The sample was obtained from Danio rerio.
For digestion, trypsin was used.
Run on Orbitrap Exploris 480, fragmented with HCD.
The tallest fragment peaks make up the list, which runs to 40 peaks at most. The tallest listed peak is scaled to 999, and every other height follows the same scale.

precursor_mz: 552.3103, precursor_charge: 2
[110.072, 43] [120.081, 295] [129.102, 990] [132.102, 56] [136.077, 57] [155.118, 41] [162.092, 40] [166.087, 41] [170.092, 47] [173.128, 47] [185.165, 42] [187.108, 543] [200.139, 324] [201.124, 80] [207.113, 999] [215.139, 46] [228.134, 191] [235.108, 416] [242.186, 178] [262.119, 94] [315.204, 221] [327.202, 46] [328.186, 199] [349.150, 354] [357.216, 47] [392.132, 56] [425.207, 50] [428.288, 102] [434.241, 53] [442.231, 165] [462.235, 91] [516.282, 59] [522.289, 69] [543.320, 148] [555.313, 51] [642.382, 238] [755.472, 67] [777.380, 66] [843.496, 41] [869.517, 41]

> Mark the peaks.
187.108 y2
315.204 y3
428.288 y4
543.320 y5
642.382 y6
755.472 y7
869.517 y8
235.108 b2
349.150 b3
462.235 b4
207.113 a2
434.241 a4
200.139 internal NI-CO
228.134 internal NI
242.186 internal IK
262.119 internal FN
327.202 internal NIV
328.186 internal IVD
357.216 internal DIK
442.231 internal NIVD
120.081 imm F

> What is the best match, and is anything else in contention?
SFNIVDIKPA [99%]

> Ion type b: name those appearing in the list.
b2, b3 and b4.

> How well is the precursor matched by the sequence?
The theoretical m/z is 552.3084, which gives an error of +3.4 ppm.